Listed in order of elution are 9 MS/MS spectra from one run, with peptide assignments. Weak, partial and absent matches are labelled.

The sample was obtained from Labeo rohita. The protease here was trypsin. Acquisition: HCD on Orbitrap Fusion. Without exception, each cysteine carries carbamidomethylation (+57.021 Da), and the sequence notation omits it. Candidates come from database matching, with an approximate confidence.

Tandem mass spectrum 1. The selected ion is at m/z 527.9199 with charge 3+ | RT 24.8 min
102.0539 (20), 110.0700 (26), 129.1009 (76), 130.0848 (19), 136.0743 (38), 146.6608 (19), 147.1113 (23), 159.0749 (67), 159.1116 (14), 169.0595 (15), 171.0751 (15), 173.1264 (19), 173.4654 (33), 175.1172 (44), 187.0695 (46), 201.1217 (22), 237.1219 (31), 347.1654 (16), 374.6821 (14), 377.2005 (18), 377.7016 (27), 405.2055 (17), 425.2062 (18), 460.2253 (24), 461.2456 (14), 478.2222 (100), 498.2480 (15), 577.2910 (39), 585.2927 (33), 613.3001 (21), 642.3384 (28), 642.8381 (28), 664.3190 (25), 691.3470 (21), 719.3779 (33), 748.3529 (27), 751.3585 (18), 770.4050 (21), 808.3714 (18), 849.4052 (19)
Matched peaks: {"y1 +R": 175.1172, "y4 +STD": 478.2222, "y5 +V": 577.2910, "y6 +S": 664.3190, "y7 +S": 751.3585, "y8 +G": 808.3714, "E immonium": 102.0539}
Proposed peptide: AKDEVTEGSSVSTDR isolated at M+1
Chance of being right: 0.90
Share of listed intensity explained: 24%
Precursor neutral mass: 1580.738 Da (M+1 peak)
Order not fixed by the main ion series: A1-E7, S12-D14

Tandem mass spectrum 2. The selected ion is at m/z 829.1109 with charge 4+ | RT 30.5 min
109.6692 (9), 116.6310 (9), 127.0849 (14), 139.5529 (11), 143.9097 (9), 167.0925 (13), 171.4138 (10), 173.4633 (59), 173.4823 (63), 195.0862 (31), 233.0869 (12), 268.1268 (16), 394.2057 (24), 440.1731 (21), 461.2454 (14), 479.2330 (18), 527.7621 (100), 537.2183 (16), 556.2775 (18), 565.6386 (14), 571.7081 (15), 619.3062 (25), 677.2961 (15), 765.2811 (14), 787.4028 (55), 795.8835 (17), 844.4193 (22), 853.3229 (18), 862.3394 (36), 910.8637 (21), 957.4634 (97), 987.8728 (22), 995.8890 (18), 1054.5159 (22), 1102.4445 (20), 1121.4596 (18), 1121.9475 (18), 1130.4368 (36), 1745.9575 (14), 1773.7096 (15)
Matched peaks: none made
Proposed peptide: no reliable match
Precursor neutral mass: 3312.414 Da

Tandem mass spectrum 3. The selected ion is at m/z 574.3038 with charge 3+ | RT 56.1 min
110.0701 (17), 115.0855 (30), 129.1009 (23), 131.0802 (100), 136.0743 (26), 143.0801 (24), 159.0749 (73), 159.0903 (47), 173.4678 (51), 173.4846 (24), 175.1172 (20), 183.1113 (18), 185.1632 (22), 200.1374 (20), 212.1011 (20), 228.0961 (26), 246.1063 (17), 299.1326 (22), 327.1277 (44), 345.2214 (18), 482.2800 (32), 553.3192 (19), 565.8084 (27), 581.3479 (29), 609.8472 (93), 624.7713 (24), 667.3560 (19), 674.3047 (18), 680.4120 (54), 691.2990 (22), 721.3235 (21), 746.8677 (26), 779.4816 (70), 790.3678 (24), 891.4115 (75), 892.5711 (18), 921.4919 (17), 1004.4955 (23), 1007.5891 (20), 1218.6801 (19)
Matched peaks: {"y1 +R": 175.1172, "y3 +GL": 345.2214, "y4 +H": 482.2800, "y5 +V": 581.3479, "y6 +V": 680.4120, "y7 +V": 779.4816, "y8 +I": 892.5711, "y9 +D": 1007.5891, "y11 +PN": 1218.6801, "y11 2+": 609.8472, "y12 2+ +D": 667.3560, "b2 +SA": 159.0749, "b3 +S": 246.1063, "b3-H2O": 228.0961, "b4-H2O": 299.1326, "a2": 131.0802, "int AA-CO": 115.0855, "int AA": 143.0801, "int PN": 212.1011, "int DPN": 327.1277, "H immonium": 110.0701}
Proposed peptide: SASAADPNDIVVVHGLR
Chance of being right: 0.99
Share of listed intensity explained: 59%
Precursor neutral mass: 1719.890 Da
Order not fixed by the main ion series: S1-A2, P7-N8, G15-L16

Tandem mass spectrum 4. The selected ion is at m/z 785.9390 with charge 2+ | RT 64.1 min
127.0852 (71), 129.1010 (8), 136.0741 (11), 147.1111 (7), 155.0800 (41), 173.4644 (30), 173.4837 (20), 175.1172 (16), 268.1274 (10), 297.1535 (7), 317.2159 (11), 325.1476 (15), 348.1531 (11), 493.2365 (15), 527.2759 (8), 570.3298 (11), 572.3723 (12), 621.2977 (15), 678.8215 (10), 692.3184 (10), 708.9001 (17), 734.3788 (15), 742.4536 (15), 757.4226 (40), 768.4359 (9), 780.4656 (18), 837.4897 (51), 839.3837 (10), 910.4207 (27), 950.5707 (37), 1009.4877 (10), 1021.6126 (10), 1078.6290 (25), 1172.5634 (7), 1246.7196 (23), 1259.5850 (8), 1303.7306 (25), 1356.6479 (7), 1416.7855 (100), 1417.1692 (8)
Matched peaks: {"y1 +R": 175.1172, "y6": 570.3298, "y8 +PI": 780.4656, "y9 +G": 837.4897, "y10 +I": 950.5707, "y11 +A": 1021.6126, "y12 +G": 1078.6290, "y14 +PA": 1246.7196, "y15 +G": 1303.7306, "y16 +P[+15.9949]": 1416.7855, "y16 2+": 708.9001, "y17 2+ +P": 757.4226, "b2 +GP": 155.0800, "b3 +P[+15.9949]": 268.1274, "b4 +G": 325.1476, "b6 +PA": 493.2365, "b8 +GA": 621.2977, "b9 +I": 734.3788, "a2": 127.0852, "a4": 297.1535}
Proposed peptide: GPP[+15.9949]GPAGAIGPIGPAGIR
Chance of being right: 0.90
Share of listed intensity explained: 70%
Taxon: Labeo rohita
Precursor neutral mass: 1569.863 Da
Order not fixed by the main ion series: P5-A6, P11-I12, G13-I17

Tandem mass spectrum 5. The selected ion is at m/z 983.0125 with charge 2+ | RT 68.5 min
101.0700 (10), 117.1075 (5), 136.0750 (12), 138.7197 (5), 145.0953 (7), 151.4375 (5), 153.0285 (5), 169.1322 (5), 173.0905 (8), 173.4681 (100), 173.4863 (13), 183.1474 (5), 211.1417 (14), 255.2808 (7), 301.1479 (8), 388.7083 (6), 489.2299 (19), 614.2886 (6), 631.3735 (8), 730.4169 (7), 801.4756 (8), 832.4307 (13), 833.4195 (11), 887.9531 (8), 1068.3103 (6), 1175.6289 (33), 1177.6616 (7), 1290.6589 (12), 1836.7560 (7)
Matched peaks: {"y6": 631.3735, "y8 +AV": 801.4756, "y11 +PNY": 1175.6289, "y12 +D": 1290.6589, "y15 2+ +PLY": 832.4307, "b2 +TA": 173.0905, "b3 +Q": 301.1479, "y16-NH3 2+": 887.9531, "a2": 145.0953, "int PLYD": 489.2299, "Q immonium": 101.0700, "Y immonium": 136.0750}
Proposed peptide: TAQPLYDPNYAVSVQAVK isolated at M+1
Chance of being right: 0.90
Share of listed intensity explained: 40%
Taxon: Labeo rohita
Precursor neutral mass: 1964.010 Da (M+1 peak)
Order not fixed by the main ion series: T1-A2, P4-Y6, P8-Y10, A11-V12, S13-K18

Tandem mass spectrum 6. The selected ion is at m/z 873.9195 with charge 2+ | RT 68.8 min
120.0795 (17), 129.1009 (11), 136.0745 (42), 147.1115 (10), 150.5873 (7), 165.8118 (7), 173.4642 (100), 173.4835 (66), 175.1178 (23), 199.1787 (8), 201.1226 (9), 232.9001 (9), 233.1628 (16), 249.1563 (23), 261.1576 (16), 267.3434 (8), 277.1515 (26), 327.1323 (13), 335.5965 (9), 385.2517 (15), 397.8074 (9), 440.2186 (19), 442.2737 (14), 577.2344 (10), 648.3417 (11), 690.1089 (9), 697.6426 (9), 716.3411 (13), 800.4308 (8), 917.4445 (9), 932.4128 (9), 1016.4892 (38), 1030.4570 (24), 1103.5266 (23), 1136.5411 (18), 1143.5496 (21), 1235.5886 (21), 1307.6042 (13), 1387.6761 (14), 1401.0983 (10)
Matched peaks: {"y1 +R": 175.1178, "y4 +PGL": 442.2737, "y6 +NC": 716.3411, "y9 +NAE": 1030.4570, "y10 +L": 1143.5496, "b2 +IY": 277.1515, "b3 +Y": 440.2186, "a2": 249.1563, "Y immonium": 136.0745}
Proposed peptide: IYYYLNAENCPGLR isolated at M+1
Chance of being right: 0.99
Share of listed intensity explained: 28%
Taxon: Labeo rohita
Precursor neutral mass: 1745.824 Da (M+1 peak)
Order not fixed by the main ion series: I1-Y2, N6-E8, N9-C10, P11-L13

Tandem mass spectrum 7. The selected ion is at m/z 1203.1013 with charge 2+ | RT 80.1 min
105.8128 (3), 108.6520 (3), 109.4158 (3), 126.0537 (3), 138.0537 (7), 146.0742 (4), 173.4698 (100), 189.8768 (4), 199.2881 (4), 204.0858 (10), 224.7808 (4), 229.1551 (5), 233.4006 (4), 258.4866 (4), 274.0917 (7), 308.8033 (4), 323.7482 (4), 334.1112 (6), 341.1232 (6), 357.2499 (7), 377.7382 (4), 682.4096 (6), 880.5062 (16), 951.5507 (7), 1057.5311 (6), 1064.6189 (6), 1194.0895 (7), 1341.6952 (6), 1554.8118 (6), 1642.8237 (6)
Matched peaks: {"y3 +PLK": 357.2499, "y6 +PDL": 682.4096, "y8 +PT": 880.5062, "y9 +A": 951.5507, "y10 +L": 1064.6189, "y15": 1554.8118, "precursor-NH3 2+": 1194.0895}
Proposed peptide: QYPCTISGSSCVLAPTPDLPLK isolated at M+1
Chance of being right: 0.90
Share of listed intensity explained: 21%
Taxon: Labeo rohita
Precursor neutral mass: 2404.188 Da (M+1 peak)
Order not fixed by the main ion series: Q1-S7, G8-V12, P15-T16, P17-L19, P20-K22

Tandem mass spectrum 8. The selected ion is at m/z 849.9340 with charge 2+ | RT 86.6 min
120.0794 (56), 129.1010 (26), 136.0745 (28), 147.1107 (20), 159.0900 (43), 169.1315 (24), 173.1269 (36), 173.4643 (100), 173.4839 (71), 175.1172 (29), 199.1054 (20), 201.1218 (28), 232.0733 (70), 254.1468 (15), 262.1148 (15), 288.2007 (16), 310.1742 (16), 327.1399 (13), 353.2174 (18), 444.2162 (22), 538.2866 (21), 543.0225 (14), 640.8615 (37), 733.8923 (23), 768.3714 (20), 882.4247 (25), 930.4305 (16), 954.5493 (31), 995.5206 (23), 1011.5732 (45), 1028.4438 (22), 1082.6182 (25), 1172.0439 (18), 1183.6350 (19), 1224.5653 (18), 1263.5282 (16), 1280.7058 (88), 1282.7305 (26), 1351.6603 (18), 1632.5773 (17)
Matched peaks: {"y1 +R": 175.1172, "y2 +I": 288.2007, "y8": 954.5493, "y9 +G": 1011.5732, "y10 +A": 1082.6182, "y12 +PT": 1280.7058, "y12 2+": 640.8615, "y13 2+ +W": 733.8923, "b2 +AC": 232.0733, "int GPV": 254.1468, "W immonium": 159.0900}
Proposed peptide: ACWPTAGPVDEILIR isolated at M+1
Chance of being right: 0.90
Share of listed intensity explained: 36%
Taxon: Labeo rohita
Precursor neutral mass: 1697.853 Da (M+1 peak)
Order not fixed by the main ion series: A1-C2, P4-T5, P8-L13

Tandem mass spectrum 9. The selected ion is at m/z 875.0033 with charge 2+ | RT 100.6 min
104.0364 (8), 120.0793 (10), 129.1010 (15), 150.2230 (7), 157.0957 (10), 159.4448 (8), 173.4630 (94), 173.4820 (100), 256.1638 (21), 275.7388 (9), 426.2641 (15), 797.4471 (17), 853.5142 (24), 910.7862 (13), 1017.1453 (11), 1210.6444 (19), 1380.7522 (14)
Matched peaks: {"y8": 853.5142, "y11 +NQD": 1210.6444, "y13 +GI": 1380.7522, "b1 +[+43.0058]-I": 157.0957, "b2 +V": 256.1638, "b4 +IG": 426.2641, "a1": 129.1010}
Proposed peptide: [+43.0058]-IVIGINQDPLGIQGIR
Chance of being right: 0.40
Precursor neutral mass: 1747.992 Da